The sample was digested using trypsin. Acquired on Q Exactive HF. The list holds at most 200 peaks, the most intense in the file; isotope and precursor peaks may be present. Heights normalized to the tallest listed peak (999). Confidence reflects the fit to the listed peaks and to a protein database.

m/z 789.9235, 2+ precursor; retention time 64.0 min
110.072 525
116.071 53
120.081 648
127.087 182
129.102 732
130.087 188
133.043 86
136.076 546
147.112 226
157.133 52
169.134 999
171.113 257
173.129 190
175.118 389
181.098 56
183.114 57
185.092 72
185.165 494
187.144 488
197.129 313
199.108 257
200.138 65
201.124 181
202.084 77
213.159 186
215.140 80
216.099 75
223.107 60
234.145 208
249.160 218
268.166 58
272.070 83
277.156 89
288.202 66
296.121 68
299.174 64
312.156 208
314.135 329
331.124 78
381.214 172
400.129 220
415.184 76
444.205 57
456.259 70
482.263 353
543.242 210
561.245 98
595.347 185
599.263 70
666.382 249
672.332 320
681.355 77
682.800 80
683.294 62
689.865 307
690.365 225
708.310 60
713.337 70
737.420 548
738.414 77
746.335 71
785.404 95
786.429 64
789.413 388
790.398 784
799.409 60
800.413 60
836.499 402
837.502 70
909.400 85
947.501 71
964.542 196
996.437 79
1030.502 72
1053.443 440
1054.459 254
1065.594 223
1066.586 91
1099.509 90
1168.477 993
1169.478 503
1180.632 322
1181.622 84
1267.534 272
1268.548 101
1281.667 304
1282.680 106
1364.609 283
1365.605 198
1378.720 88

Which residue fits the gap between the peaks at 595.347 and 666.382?
It works out to 71.035, which fits alanine (A) (residue mass 71.037).

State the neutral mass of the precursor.
Neutral mass = 2 × (m/z − 1.00728) = 1577.832 Da.

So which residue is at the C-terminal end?
Lysine (K)

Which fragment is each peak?
  147.112 y1 +K
  234.145 y2 +S
  381.214 y3 +F
  482.263 y4 +T
  595.347 y5 +L
  666.382 y6 +A
  737.420 y7 +A
  964.542 y9 +QV
  1065.594 y10 +T
  1180.632 y11 +D
  1281.667 y12 +T
  1378.720 y13 +P
  689.865 y13^2
  201.124 b2 +IS
  129.102 y1-H2O
  130.087 y1-NH3
  681.355 y13-NH3^2
  183.114 b2-H2O
  173.129 a2
  299.174 int. QVA
  314.135 int. PTD
  415.184 int. PTDT
  543.242 int. PTDTQ
  120.081 imm. F
  690.365 y13^2 iso1
  1282.680 y12 iso1

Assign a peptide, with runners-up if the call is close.
ISPTDTQVAALTFSK (99%)
Looks chimeric with: TIPVDGSYFC[Carbamidomethyl]YTR (2+, m/z 789.87): y1 175.118, b2 215.140, y4 599.263, y6 909.400, y8 1053.443, y9 1168.477, y10 1267.534